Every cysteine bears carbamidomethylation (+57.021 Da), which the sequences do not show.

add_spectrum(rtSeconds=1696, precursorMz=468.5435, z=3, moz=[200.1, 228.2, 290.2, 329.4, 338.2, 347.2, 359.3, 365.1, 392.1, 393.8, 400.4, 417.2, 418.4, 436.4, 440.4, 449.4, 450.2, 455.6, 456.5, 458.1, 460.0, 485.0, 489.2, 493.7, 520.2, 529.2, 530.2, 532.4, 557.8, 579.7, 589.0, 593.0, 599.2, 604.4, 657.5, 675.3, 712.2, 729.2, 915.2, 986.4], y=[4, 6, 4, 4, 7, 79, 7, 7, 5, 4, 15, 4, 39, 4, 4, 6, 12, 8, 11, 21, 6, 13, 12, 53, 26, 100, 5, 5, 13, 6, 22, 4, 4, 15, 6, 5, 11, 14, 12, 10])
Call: NLGGNSGEADAAGDR - 0.99
Monoisotopic mass: 1402.6073 Da | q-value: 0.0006 | Protein: Major ampullate spidroin 1D variant 1 (MaSp1D1, A0A8X6QZ34) | Location: 239-253 | Precursor neutral mass: 1402.609 Da
Annotation: a(2) = 200.1, b(2) = 228.2, y(2) = 290.2, y(7)++ = 338.2, y(3) = 347.2, b(8)++ = 365.1, y(8)-H2O++ = 393.8, y(4) = 418.4, b(10)-H2O++ = 449.4, b(10)++ = 458.1, b(11)-H2O++ = 485.0, y(5) = 489.2, b(11)++ = 493.7, b(12)-H2O++ = 520.2, b(12)++ = 529.2, b(13)++ = 557.8, y(13)-H2O++ = 579.7, y(13)++ = 589.0, y(6) = 604.4, y(7) = 675.3, b(8) = 729.2, b(10) = 915.2, b(11) = 986.4

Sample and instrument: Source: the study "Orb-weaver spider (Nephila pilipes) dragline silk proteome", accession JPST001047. The sample material stems from Nephila pilipes. The sample: material: dragline silk. The sample was digested using trypsin. Instrument for these spectra: LTQ Orbitrap. Fragment masses are of low resolution, good to about 0.5 m/z.